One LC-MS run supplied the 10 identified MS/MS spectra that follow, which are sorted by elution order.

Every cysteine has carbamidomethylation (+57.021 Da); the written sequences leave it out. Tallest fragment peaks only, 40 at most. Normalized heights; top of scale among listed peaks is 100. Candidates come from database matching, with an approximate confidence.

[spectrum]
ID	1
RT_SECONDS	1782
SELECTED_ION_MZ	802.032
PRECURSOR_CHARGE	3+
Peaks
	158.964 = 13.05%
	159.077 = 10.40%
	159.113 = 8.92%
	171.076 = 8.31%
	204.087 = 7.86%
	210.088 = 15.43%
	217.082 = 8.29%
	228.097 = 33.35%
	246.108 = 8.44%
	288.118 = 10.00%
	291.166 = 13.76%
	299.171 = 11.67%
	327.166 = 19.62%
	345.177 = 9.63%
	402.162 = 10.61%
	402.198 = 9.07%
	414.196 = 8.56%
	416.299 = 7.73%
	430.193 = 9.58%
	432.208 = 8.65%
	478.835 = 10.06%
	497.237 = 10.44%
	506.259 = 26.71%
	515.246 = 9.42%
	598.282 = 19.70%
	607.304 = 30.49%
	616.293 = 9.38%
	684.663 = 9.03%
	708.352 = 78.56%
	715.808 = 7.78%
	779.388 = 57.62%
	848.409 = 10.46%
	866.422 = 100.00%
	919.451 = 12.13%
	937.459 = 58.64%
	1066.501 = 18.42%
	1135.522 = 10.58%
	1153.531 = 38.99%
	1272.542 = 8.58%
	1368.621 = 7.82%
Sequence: ASSVSTTSANESQSEASATTSQGSK isolated at M+1
Assignment confidence: 0.99
Modified residues: none
Backbone bonds with an ion: 14 of 24
Assignments: b2 (159.077); internal-ES (217.082); b3-H2O (228.097); b3 (246.108); internal-SEA (288.118); y3 (291.166); b4-H2O (327.166); b4 (345.177); internal-SANE (402.162); y4-NH3 (402.198); b5-H2O (414.196); b5 (432.208); y5 (506.259); b6-H2O (515.246); y6 (607.304); b7-H2O (616.293); y7 (708.352); y8 (779.388); y9-H2O (848.409); y9 (866.422); y10-H2O (919.451); y10 (937.459); y11 (1066.501); y12-H2O (1135.522); y12 (1153.531); y14 (1368.621)

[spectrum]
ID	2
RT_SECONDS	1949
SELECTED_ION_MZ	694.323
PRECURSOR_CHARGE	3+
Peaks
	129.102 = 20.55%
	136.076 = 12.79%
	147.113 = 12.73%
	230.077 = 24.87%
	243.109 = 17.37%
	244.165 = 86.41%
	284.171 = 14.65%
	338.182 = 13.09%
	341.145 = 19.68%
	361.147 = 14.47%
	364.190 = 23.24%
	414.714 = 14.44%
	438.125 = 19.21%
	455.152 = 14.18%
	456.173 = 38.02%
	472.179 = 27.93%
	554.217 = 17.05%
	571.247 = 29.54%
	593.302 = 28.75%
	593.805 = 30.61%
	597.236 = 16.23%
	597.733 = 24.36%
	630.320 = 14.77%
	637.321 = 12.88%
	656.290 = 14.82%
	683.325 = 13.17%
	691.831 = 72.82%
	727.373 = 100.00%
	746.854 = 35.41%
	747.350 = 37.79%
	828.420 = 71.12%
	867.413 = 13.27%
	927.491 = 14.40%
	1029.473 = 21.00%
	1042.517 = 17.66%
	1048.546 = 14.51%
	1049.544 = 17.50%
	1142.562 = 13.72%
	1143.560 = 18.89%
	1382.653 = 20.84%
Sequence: DNNQVQPDQDVTPTSGTHK
Assignment confidence: 0.99
Modified residues: none
Backbone bonds with an ion: 11 of 18
Assignments: y1-H2O (129.102); y1 (147.113); b2 (230.077); internal-NQ (243.109); y2 (284.171); internal-QPD (341.145); y7^2+ (364.190); y8^2+ (414.714); b4-NH3 (455.152); internal-PDQD (456.173); b4 (472.179); b5-NH3 (554.217); b5 (571.247); y6 (630.320); internal-PDQDVT (656.290); y13^2+ (691.831); y7 (727.373); y14-H2O^2+ (746.854); y14-NH3^2+ (747.350); y8 (828.420); y9 (927.491); y10 (1042.517); y13 (1382.653)

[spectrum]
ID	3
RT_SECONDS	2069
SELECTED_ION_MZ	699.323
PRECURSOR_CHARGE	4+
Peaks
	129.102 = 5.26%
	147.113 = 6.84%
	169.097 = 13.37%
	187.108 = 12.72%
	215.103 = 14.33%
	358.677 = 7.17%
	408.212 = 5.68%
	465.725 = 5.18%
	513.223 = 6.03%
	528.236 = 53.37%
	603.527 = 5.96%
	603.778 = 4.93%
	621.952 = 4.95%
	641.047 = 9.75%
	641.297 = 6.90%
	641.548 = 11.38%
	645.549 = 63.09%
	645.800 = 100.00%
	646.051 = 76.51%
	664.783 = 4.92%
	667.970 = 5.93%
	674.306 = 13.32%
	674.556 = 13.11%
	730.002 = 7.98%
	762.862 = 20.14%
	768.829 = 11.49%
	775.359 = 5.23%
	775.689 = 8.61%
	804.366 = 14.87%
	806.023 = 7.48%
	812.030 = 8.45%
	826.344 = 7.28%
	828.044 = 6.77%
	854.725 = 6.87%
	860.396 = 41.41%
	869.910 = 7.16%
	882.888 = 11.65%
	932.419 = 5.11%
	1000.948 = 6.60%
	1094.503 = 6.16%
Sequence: VDPASHSVHVIDHATGDERDETYDK isolated at M+1
Assignment confidence: 0.99
Modified residues: none
Backbone bonds with an ion: 13 of 24
Assignments: y1-H2O (129.102); y1 (147.113); a2 (187.108); b2 (215.103); b9^2+ (465.725); y8^2+ (528.236); y16^3+ (621.952); y23^4+ (645.549); y23^4+ 13C (645.800); y23^4+ 13C2 (646.051); y11^2+ (664.783); y24^4+ (674.306); y24^4+ 13C (674.556); y13^2+ (768.829); y20^3+ (775.359); y20^3+ 13C (775.689); y21^3+ (804.366); y14^2+ (826.344); y22^3+ (828.044); y23^3+ (860.396); b17^2+ (869.910); y15^2+ (882.888); y16^2+ (932.419); y17^2+ (1000.948)

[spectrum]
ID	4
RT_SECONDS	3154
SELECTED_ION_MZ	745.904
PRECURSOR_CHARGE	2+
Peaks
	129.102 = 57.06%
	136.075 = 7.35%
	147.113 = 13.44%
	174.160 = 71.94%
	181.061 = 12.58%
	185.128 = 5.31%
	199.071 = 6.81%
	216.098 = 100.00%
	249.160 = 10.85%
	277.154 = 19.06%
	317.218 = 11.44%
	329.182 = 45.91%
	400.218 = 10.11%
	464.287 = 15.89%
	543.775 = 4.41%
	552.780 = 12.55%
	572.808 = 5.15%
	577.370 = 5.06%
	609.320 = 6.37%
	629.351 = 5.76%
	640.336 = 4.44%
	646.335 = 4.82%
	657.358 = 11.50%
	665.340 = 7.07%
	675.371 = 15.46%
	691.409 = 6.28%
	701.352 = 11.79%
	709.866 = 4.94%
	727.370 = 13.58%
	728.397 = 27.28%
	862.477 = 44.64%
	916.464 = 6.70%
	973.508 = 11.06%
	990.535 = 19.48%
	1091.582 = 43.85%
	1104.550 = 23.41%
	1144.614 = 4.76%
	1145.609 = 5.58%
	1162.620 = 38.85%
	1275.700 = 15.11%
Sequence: SQLATQGNNLFGIK
Assignment confidence: 0.99
Modified residues: none
Backbone bonds with an ion: 10 of 13
Assignments: y1-H2O (129.102); y1 (147.113); internal-LA (185.128); b2-NH3 (199.071); b2 (216.098); y3 (317.218); b3 (329.182); b4 (400.218); y4 (464.287); y11-H2O^2+ (572.808); y5 (577.370); y12-H2O^2+ (629.351); y6 (691.409); y8 (862.477); y9-NH3 (973.508); y9 (990.535); y10 (1091.582); y11-H2O (1144.614); y11-H2O 13C (1145.609); y11 (1162.620); y12 (1275.700)

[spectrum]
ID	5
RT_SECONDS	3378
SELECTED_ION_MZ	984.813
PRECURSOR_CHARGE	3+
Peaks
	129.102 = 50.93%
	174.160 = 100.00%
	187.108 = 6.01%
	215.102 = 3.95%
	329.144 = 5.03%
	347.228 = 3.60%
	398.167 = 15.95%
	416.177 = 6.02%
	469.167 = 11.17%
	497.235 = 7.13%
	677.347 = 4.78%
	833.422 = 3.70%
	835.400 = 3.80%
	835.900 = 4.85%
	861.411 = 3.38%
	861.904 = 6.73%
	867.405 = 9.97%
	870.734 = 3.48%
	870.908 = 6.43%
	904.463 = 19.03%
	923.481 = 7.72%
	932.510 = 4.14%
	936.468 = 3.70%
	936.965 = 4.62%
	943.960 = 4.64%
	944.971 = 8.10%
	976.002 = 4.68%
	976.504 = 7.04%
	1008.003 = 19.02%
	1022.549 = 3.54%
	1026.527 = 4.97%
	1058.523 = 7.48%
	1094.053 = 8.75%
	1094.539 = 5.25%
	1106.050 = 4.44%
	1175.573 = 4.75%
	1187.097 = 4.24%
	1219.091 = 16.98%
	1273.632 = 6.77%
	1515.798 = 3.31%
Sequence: DVNSVSYATPAGM[Oxidation]QAQGVHVFVNSEISK isolated at M+1
Assignment confidence: 0.90
Modified residues: oxidation on M13
Backbone bonds with an ion: 12 of 27
Assignments: y1-H2O (129.102); a2 (187.108); b2 (215.102); b3 (329.144); y3 (347.228); b4-H2O (398.167); b4 (416.177); b5-H2O (497.235); y6 (677.347); y8 (923.481); y19-CH4SO^2+ (976.002); y19-CH4SO^2+ 13C (976.504); y19^2+ (1008.003); y9 (1022.549); y20-CH4SO^2+ (1026.527); y20^2+ (1058.523); y21^2+ (1094.053); y22^2+ (1175.573); y23-CH4SO^2+ (1187.097); y23^2+ (1219.091)

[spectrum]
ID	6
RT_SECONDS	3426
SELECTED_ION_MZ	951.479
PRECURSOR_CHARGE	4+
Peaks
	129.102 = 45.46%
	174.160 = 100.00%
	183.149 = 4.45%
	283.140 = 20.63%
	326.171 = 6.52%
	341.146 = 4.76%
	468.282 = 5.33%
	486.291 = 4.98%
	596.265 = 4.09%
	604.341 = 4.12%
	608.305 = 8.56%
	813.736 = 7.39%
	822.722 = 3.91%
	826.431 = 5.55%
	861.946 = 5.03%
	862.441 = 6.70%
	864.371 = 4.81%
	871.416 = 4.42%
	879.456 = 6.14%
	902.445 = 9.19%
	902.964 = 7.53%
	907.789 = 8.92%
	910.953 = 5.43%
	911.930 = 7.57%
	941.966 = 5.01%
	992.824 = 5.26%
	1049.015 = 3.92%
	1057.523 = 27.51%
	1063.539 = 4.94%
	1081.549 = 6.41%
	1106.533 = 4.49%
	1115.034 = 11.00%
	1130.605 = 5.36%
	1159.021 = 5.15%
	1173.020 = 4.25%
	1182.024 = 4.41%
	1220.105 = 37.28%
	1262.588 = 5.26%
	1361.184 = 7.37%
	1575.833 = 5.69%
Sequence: LATVTPENPGTPGQPIDPDNPDGPKYPVGTTAQDLTK isolated at M+1
Assignment confidence: 0.90
Modified residues: none
Backbone bonds with an ion: 8 of 36
Assignments: y1-H2O (129.102); internal-PGQ (283.140); internal-PID (326.171); internal-PEN (341.146); b5-H2O (468.282); b5 (486.291); internal-PENPGT (596.265); internal-PGQPID (608.305); y23^3+ (813.736); b8 (826.431); y26^3+ (907.789); y29^3+ (992.824); y20-NH3^2+ (1049.015); y20^2+ (1057.523); b11-H2O (1063.539); b11 (1081.549); y21-NH3^2+ (1106.533); y21^2+ (1115.034); y11 (1130.605); y23^2+ (1220.105); y26^2+ (1361.184); y15 (1575.833)

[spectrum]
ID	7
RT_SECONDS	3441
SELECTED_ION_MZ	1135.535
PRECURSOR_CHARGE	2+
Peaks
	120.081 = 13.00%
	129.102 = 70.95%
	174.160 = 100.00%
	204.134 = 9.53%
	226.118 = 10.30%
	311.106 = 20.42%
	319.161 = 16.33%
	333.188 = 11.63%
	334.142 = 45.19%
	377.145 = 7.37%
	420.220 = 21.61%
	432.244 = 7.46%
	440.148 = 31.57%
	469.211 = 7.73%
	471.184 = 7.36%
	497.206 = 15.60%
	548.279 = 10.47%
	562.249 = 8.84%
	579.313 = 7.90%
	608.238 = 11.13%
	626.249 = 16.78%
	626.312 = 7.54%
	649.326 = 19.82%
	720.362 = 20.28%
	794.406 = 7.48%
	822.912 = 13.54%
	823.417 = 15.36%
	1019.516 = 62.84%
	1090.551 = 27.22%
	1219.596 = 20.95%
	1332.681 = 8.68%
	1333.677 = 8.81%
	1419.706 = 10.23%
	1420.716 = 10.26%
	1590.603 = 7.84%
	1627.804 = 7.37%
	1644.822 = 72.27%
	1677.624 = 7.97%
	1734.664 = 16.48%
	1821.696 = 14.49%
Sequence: SVM[Oxidation]YEPQSIEAPQNTFIDGK
Assignment confidence: 0.99
Modified residues: oxidation on M3
Backbone bonds with an ion: 13 of 19
Assignments: F immonium (120.081); y1-H2O (129.102); y2 (204.134); internal-PQ (226.118); internal-M[Oxidation]Y (311.106); y3 (319.161); b3 (334.142); y4 (432.244); internal-M[Oxidation]YE (440.148); a4 (469.211); b4 (497.206); b5-CH4SO (562.249); y5 (579.313); b5-H2O (608.238); b5 (626.249); internal-PQSIEA (626.312); y7 (794.406); y15^2+ (822.912); y15^2+ 13C (823.417); y9 (1019.516); y10 (1090.551); y11 (1219.596); y12 (1332.681); y12 13C (1333.677); y13 (1419.706); y13 13C (1420.716); y15-NH3 (1627.804); y15 (1644.822)

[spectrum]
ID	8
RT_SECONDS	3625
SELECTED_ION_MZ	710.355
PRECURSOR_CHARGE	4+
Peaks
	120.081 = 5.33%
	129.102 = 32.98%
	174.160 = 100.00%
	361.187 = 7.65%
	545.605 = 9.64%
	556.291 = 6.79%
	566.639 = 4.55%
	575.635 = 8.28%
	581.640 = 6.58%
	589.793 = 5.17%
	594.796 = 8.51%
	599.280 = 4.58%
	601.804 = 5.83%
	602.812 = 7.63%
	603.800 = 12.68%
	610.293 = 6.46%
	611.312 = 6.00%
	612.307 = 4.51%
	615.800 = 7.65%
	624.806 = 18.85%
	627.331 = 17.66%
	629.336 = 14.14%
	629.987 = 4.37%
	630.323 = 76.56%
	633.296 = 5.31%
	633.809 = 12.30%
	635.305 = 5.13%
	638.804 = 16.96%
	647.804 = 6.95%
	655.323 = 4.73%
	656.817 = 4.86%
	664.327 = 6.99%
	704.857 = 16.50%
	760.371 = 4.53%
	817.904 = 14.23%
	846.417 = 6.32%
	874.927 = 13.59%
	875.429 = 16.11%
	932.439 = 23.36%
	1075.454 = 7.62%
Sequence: VFNVLGETIDGGPEFGPDAERNPIHR isolated at M+2
Assignment confidence: 0.90
Modified residues: none
Backbone bonds with an ion: 7 of 25
Assignments: F immonium (120.081); b3 (361.187); y14^3+ (545.605); y10^2+ (602.812); y12^2+ (704.857); y13-H2O^2+ (760.371); y14^2+ (817.904); y15^2+ (846.417); y16^2+ (874.927); y16^2+ 13C (875.429); y17^2+ (932.439)

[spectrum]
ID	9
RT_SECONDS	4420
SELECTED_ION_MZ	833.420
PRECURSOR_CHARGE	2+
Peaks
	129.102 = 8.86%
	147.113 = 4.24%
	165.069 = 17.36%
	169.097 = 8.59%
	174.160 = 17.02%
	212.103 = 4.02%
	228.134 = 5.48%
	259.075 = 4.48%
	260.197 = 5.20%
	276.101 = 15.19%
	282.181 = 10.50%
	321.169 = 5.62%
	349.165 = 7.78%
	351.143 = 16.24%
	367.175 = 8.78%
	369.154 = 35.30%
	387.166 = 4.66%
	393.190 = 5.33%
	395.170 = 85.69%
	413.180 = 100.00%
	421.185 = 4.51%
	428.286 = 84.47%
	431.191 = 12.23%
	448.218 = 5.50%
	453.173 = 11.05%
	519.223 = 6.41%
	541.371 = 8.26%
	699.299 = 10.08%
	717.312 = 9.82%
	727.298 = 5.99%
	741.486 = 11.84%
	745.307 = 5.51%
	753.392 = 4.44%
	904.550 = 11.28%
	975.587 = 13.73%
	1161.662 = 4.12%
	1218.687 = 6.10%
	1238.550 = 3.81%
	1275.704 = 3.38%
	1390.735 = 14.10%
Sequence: M[Oxidation]QN[Deamidated]GGWAYSLIPAIK
Assignment confidence: 0.98
Modified residues: oxidation on M1 and deamidation on N3
Backbone bonds with an ion: 11 of 14
Assignments: y1-H2O (129.102); y1 (147.113); b2-CH4SO (212.103); b2-NH3 (259.075); y2 (260.197); b2 (276.101); internal-IPA (282.181); internal-WAY (421.185); y4 (428.286); y5 (541.371); y7 (741.486); y8 (904.550); y9 (975.587); y10 (1161.662); y11 (1218.687); b11 (1238.550); y12 (1275.704); y13 (1390.735)

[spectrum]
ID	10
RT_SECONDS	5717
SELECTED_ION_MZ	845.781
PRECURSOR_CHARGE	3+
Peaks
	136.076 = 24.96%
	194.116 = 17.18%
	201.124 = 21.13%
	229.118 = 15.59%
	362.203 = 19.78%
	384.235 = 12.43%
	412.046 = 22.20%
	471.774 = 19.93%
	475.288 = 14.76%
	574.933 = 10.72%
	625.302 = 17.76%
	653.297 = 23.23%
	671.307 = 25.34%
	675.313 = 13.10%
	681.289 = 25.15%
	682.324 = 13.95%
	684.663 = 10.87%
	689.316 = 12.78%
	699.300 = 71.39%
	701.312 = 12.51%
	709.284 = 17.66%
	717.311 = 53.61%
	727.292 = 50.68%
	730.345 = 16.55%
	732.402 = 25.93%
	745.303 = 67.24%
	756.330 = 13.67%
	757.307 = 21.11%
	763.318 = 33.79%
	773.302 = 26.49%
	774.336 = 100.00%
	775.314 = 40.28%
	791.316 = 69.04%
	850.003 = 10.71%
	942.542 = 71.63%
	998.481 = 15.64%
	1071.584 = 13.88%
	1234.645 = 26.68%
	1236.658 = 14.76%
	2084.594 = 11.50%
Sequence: DLSADQVSSLVIAYEPIWAIGTGK isolated at M+2
Assignment confidence: 0.90
Modified residues: none
Backbone bonds with an ion: 7 of 23
Assignments: Y immonium (136.076); a2 (201.124); b2 (229.118); y4 (362.203); y9^2+ (471.774); y5 (475.288); y7 (732.402); y9 (942.542); b10-H2O (998.481); y10 (1071.584); y11 (1234.645)

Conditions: EVs from cells on MRS agar by differential centrifugation; 20 µg protein in SDS Tris buffer, sonicated, TCA precipitated, Trypsin/Lys-C digested; nanoLC (UltiMate 3000) with Q Exactive HF, data-dependent MS/MS. Experimental condition: organism: Lactiplantibacillus plantarum; strain: PCM 2675; material: extracellular vesicles; medium: MRS agar. Cleavage enzyme: trypsin. The instrument in this experiment was Q Exactive HF.